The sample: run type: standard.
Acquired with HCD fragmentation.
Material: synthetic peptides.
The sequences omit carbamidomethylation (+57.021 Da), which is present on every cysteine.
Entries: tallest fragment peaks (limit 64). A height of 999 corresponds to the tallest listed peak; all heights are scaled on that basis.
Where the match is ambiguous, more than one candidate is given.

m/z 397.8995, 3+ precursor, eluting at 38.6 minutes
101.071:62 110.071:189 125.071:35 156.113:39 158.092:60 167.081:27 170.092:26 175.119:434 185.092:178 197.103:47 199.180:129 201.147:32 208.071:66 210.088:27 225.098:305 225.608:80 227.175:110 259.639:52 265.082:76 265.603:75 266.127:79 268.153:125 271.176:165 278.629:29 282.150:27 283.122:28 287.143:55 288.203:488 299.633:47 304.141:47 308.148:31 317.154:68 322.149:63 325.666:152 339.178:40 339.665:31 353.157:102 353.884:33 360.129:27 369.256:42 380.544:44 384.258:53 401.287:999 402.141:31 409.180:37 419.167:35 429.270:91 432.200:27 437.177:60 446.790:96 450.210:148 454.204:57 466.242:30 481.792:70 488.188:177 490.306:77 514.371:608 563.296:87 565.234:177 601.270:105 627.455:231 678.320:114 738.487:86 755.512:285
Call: DPSHQLLILR (confidence 0.99)
Calculated mass: 1190.6772 Da | Bonds covered: 8 of 9 | Stretches of unproven order: D1-P2
Peak identities: 101.071 is immonium Q, 110.071 is immonium H, 158.092 is y1-NH3, 175.119 is y1, 185.092 is a2, 197.103 is int SH-CO, 199.180 is int LL-CO, 201.147 is y3 2+, 210.088 is b4-H2O 2+, 225.098 is int SH, 227.175 is int LL, 266.127 is int HQ, 271.176 is y2-NH3, 283.122 is b5 2+, 288.203 is y2, 304.141 is int PSH-H2O, 322.149 is int PSH, 339.665 is b6 2+, 353.157 is int SHQ, 384.258 is y3-NH3, 401.287 is y3, 409.180 is a4, 419.167 is b4-H2O, 437.177 is b4, 446.790 is y7 2+, 450.210 is int PSHQ, 466.242 is int SHQL, 481.792 is y8-NH3 2+, 490.306 is y8 2+, 514.371 is y4, 563.296 is int PSHQL, 565.234 is b5, 627.455 is y5, 678.320 is b6, 738.487 is y6-NH3, 755.512 is y6